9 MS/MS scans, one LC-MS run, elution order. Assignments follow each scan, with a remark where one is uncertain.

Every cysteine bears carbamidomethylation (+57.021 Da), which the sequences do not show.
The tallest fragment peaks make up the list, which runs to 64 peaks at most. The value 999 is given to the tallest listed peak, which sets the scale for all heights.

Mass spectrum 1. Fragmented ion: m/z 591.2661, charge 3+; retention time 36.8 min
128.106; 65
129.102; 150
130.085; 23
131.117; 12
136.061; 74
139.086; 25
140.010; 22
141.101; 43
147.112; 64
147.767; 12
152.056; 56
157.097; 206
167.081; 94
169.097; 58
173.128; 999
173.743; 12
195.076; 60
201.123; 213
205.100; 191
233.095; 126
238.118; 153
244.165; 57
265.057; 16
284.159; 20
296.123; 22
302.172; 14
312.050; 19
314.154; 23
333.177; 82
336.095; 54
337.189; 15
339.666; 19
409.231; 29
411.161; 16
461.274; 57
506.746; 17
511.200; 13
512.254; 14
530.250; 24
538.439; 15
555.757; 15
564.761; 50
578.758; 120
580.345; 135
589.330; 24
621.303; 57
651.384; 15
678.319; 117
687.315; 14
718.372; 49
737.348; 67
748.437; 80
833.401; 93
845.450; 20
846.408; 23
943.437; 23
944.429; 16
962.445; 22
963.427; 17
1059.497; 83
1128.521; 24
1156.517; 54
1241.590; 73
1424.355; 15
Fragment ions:
147.112  y1
333.177  y3
461.274  y4
589.330  y5
718.372  y6
833.401  y7
962.445  y8
1059.497  y9
530.250  y9++
201.123  b2
302.172  b3
129.102  y1-H2O
130.085  y1-NH3
944.429  y8-H2O
1128.521  y10-H3PO4
564.761  y10-H3PO4++
1241.590  y11-H3PO4
621.303  y11-H3PO4++
737.348  y13-H3PO4++
284.159  b3-H2O
173.128  a2
205.100  internal-TM-CO
233.095  internal-TM
265.057  internal-S(+79.97)P
Peptide candidates:
1. TVTMIS(+79.97)PEDEQKGEK: almost certain
Formula: C70H119N18O31PS
Matched intensity: 58%
Bond coverage: 10 of 14
Precursor neutral mass: 1770.776 Da

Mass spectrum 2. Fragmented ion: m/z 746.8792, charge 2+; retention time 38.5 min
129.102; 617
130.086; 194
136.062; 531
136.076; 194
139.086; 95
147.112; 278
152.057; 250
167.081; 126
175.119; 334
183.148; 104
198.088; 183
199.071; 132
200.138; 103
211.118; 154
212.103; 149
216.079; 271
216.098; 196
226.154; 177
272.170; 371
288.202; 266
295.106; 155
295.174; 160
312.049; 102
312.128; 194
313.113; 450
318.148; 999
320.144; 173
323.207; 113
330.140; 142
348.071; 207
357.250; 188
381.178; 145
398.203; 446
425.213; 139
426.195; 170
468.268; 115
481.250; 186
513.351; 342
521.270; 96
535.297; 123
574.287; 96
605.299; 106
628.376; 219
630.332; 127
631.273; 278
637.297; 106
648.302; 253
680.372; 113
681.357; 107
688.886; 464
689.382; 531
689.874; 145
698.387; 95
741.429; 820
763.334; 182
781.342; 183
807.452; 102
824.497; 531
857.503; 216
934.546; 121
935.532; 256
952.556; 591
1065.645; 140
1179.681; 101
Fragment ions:
147.112  y1
357.250  y3
513.351  y4
628.376  y5
216.098  b2
330.140  b3
129.102  y1-H2O
130.086  y1-NH3
824.497  y7-H3PO4
952.556  y8-H3PO4
1065.645  y9-H3PO4
1179.681  y10-H3PO4
630.332  y10-H2O++
198.088  b2-H2O
199.071  b2-NH3
312.128  b3-H2O
313.113  b3-NH3
425.213  b4-H2O
426.195  b4-NH3
Peptide candidates:
1. QSNIQT(+79.97)LDRPIK: almost certain
Formula: C60H106N19O23P
Matched intensity: 32%
Bond coverage: 6 of 11
Precursor neutral mass: 1491.744 Da

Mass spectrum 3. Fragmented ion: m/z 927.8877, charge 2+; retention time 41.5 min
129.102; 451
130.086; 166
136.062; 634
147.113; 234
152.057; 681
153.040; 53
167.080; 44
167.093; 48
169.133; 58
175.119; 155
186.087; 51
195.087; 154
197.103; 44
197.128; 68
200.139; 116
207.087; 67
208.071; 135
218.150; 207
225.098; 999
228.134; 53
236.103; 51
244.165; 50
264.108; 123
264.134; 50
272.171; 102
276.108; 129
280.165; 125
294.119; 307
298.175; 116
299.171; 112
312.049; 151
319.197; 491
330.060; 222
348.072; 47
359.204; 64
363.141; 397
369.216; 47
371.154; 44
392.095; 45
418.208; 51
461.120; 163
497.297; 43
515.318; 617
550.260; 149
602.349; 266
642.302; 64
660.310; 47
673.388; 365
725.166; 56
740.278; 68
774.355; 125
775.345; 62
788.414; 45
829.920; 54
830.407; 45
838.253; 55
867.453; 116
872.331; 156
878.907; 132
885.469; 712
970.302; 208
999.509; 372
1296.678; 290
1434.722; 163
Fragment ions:
147.113  y1
218.150  y2
319.197  y3
515.318  y5
602.349  y6
673.388  y7
788.414  y8
885.469  y9
999.509  y10
1296.678  y13
225.098  b2
392.095  b3
970.302  b8
129.102  y1-H2O
130.086  y1-NH3
200.139  y2-H2O
867.453  y9-H2O
207.087  b2-H2O
294.119  b3-H3PO4
461.120  b4-H3PO4
725.166  b6-H2O
838.253  b7-H2O
872.331  b8-H3PO4
197.103  a2
169.133  internal-PV-CO
197.128  internal-PV
228.134  internal-LN
280.165  internal-PSL-H2O
298.175  internal-PSL
369.216  internal-PVTA
371.154  internal-PDAS
Peptide candidates:
1. SHS(+79.97)S(+79.97)PSLNPDASPVTAK: almost certain
Formula: C71H117N21O33P2
Matched intensity: 61%
Bond coverage: 12 of 16
Precursor neutral mass: 1853.761 Da

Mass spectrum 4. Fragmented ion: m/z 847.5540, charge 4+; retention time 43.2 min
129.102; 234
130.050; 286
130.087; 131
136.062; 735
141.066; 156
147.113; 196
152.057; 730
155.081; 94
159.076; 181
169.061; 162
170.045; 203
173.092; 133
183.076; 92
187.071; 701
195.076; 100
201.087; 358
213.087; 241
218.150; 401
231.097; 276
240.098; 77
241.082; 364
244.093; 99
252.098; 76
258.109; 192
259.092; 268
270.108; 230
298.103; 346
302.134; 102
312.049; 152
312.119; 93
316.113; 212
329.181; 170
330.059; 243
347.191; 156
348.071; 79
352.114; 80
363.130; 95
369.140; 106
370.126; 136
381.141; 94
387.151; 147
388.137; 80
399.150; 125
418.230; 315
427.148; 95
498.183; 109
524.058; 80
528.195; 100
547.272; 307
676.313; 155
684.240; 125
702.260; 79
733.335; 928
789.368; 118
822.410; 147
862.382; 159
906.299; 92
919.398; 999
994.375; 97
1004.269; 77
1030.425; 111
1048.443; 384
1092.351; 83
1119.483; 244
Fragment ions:
147.113  y1
218.150  y2
347.191  y3
418.230  y4
547.272  y5
676.313  y6
733.335  y7
862.382  y8
919.398  y9
1048.443  y10
1119.483  y11
187.071  b2
129.102  y1-H2O
130.087  y1-NH3
329.181  y3-H2O
1030.425  y10-H2O
169.061  b2-H2O
1004.269  b8-H2O
684.240  b12-H3PO4++
159.076  a2
173.092  internal-EA-CO
183.076  internal-EA-H2O
201.087  internal-EA
213.087  internal-ET-H2O
231.097  internal-ET
240.098  internal-EQ-H2O
241.082  internal-EE-H2O
244.093  internal-GEG
258.109  internal-EQ
259.092  internal-EE
298.103  internal-EGE-H2O
302.134  internal-TEA
316.113  internal-EGE
369.140  internal-EQE-H2O
370.126  internal-EEE-H2O
387.151  internal-EQE
388.137  internal-EEE
Peptide candidates:
1. EGS(+79.97)S(+79.97)EKDEGEQEEEEGETEAEGEGEEAEAK: more likely than not
2. EGSS(+79.97)EKDEGEQEEEEGET(+79.97)EAEGEGEEAEAK: less likely
Precursor neutral mass: 3386.187 Da

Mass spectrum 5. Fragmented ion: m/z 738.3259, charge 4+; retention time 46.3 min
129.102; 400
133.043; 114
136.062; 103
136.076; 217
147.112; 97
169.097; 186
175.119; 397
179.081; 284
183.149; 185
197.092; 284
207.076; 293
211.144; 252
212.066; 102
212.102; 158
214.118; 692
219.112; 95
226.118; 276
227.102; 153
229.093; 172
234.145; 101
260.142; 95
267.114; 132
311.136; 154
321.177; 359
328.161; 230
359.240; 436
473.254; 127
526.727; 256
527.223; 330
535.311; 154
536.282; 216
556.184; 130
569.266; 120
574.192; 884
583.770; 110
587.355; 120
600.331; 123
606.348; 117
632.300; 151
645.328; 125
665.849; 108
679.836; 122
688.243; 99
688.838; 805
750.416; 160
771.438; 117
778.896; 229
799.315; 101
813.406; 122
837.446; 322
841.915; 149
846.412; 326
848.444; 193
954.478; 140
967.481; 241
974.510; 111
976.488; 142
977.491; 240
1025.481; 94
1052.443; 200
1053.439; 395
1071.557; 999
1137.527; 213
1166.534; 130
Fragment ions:
175.119  y1
359.240  y3
587.355  y5
750.416  y6
837.446  y7
974.510  y8
1071.557  y9
536.282  y9++
600.331  y10++
665.849  y11++
778.896  y13++
1025.481  y17++
214.118  b2
328.161  b3
813.406  y14-H3PO4++
976.488  y17-H3PO4++
197.092  b2-NH3
311.136  b3-NH3
212.102  internal-PGG
574.192  internal-PGGCSD
133.043  immonium C(cam)
136.076  immonium Y
Peptide candidates:
1. VNNPGGCSDPQTS(+79.97)PEMKPHSYLDAIR: almost certain
Formula: C120H189N36O45PS2
Matched intensity: 43%
Bond coverage: 13 of 25
Precursor neutral mass: 2949.274 Da

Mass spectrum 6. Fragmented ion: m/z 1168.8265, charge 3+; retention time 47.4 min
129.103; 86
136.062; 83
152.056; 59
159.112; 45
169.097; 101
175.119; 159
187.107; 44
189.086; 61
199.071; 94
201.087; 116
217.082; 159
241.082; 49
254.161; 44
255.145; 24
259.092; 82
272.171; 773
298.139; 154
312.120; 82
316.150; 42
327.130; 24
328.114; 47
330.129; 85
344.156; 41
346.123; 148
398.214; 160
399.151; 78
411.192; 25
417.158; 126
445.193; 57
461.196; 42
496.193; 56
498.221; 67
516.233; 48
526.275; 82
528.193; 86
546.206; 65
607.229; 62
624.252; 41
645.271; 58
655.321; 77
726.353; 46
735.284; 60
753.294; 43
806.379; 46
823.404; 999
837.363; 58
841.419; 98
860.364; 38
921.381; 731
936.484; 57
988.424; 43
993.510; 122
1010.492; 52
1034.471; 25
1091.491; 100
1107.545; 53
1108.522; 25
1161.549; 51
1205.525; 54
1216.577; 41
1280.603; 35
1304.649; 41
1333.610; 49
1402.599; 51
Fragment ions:
175.119  y1
272.171  y2
496.193  y4
624.252  y5
753.294  y6
921.381  y8
461.196  y8++
1034.471  y9
1091.491  y10
1205.525  y11
187.107  b2
316.150  b3
445.193  b4
516.233  b5
645.271  b6
860.364  b8
988.424  b9
254.161  y2-H2O
255.145  y2-NH3
398.214  y4-H3PO4
526.275  y5-H3PO4
607.229  y5-NH3
655.321  y6-H3PO4
735.284  y6-H2O
726.353  y7-H3PO4
823.404  y8-H3PO4
936.484  y9-H3PO4
993.510  y10-H3PO4
1107.545  y11-H3PO4
1402.599  y13-H3PO4
169.097  b2-H2O
298.139  b3-H2O
498.221  b5-H2O
159.112  a2
189.086  internal-TS
199.071  internal-SE-H2O
201.087  internal-EA
217.082  internal-SE
241.082  internal-EE-H2O
259.092  internal-EE
312.120  internal-EEA-H2O
328.114  internal-SEE-H2O
330.129  internal-EEA
344.156  internal-SQQ
346.123  internal-SEE
Peptide candidates:
1. VSEEAESQQWDTSKGDQVS(+79.97)QNGLPAEQGS(+79.97)PR: highly likely
2. VSEEAESQQWDTS(+79.97)KGDQVSQNGLPAEQGS(+79.97)PR: less likely
Formula: C137H216N42O62P2
Matched intensity: 83%
Bond coverage: 16 of 30
Precursor neutral mass: 3503.458 Da

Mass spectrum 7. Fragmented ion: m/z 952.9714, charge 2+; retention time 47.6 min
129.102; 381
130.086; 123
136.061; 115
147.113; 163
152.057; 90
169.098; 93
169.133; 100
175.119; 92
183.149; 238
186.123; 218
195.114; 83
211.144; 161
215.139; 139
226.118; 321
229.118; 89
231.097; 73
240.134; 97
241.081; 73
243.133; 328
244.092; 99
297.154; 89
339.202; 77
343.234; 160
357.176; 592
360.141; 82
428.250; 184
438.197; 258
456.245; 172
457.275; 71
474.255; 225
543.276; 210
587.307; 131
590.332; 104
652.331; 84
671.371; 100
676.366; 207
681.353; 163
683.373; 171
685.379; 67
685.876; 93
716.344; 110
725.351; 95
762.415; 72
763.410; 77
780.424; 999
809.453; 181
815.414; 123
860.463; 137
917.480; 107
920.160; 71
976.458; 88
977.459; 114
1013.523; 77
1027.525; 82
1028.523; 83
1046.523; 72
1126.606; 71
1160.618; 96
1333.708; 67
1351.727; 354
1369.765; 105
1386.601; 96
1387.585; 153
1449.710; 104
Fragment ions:
147.113  y1
474.255  y4
725.351  y12++
243.133  b2
357.176  b3
456.245  b4
681.353  b6
716.344  b12++
129.102  y1-H2O
130.086  y1-NH3
543.276  y5-H3PO4
671.371  y6-H3PO4
1013.523  y9-H3PO4
1126.606  y10-H3PO4
1351.727  y12-H3PO4
676.366  y12-H3PO4++
1333.708  b12-H3PO4
215.139  a2
428.250  a4
339.202  internal-PQL
Peptide candidates:
1. LENVPQLNLDKS(+79.97)PTEK: almost certain
Formula: C79H134N21O31P
Matched intensity: 39%
Bond coverage: 6 of 15
Precursor neutral mass: 1903.928 Da

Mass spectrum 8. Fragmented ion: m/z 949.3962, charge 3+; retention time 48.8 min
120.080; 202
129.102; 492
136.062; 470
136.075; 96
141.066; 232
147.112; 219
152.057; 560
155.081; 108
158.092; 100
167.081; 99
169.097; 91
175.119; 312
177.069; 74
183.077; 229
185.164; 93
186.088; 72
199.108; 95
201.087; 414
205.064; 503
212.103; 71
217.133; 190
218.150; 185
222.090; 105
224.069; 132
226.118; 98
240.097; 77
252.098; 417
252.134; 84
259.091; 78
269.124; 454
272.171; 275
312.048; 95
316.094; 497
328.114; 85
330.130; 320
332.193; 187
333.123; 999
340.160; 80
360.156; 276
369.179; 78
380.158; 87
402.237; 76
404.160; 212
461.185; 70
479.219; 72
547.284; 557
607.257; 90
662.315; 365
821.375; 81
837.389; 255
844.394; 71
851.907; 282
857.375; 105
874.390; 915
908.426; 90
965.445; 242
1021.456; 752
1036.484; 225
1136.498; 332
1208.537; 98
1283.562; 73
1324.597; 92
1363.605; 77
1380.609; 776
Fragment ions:
147.112  y1
218.150  y2
332.193  y3
547.284  y5
662.315  y6
874.390  y8
1021.456  y9
1283.562  y11
1380.609  y12
205.064  b2
333.123  b3
404.160  b4
461.185  b5
129.102  y1-H2O
1208.537  y23-H3PO4++
141.066  b2-CH4SO
269.124  b3-CH4SO
316.094  b3-NH3
340.160  b4-CH4SO
177.069  a2
158.092  internal-GQ-CO
186.088  internal-GQ
226.118  internal-QP
328.114  internal-PDD
360.156  internal-PFD
120.080  immonium F
Peptide candidates:
1. M(+15.99)GQAGSTISNS(+79.97)HAQPFDFPDDSQNAK: less likely
2. M(+15.99)GQAGSTIS(+79.97)NSHAQPFDFPDDSQNAK: less likely
3. M(+15.99)GQAGS(+79.97)TISNSHAQPFDFPDDSQNAK: less likely
4. M(+15.99)GQAGST(+79.97)ISNSHAQPFDFPDDSQNAK: less likely
Precursor neutral mass: 2845.167 Da

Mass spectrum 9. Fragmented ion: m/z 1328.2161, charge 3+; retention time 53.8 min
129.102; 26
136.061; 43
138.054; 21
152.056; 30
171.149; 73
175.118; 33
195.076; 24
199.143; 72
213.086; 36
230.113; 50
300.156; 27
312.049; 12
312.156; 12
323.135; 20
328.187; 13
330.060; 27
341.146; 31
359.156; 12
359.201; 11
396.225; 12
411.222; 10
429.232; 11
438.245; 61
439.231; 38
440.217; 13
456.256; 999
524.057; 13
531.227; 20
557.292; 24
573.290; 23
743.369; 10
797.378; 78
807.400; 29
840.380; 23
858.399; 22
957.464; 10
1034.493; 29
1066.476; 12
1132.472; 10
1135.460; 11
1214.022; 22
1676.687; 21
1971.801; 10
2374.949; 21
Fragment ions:
175.118  y1
359.201  y3
456.256  y4
797.378  y7
1132.472  y10
199.143  b2
328.187  b3
429.232  b4
557.292  b5
743.369  b6
858.399  b7
957.464  b8
438.245  y4-H2O
439.231  y4-NH3
1034.493  y10-H3PO4
1066.476  y19-H3PO4++
411.222  b4-H2O
840.380  b7-H2O
171.149  a2
213.086  internal-DP
230.113  internal-TQ
341.146  internal-ETQ-H2O
359.156  internal-ETQ
Peptide candidates:
1. VVETQWDVSSAAS(+79.97)PESPEECARPEEPAS(+79.97)PEDPPSR: less likely
2. VVETQWDVSSAASPES(+79.97)PEECARPEEPAS(+79.97)PEDPPSR: less likely
3. VVETQWDVS(+79.97)SAASPESPEECARPEEPAS(+79.97)PEDPPSR: less likely
4. VVETQWDVSS(+79.97)AASPESPEECARPEEPAS(+79.97)PEDPPSR: less likely
Precursor neutral mass: 3981.626 Da

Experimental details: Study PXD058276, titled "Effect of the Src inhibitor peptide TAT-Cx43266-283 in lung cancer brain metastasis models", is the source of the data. The sample was taken from Mus musculus. The study tests whether the Src inhibitor peptide TAT-Cx43266-283 acts against lung cancer brain metastasis, using cancer stem cells from the murine LLC lung cancer line in vitro and as intracranial implants in immunocompetent mice. Phosphoproteomics of cells or brain tumour tissue was used to find signalling pathways changed by the peptide. Lysis in 8 M urea/HEPES with phosphatase inhibitors, reduction with DTT, alkylation with iodoacetamide, immobilized trypsin digestion, AssayMAP Bravo desalting and TiO2 phosphopeptide enrichment; LC-MS/MS on a Q Exactive. Protease used: trypsin. Tandem mass spectra were obtained on Q Exactive.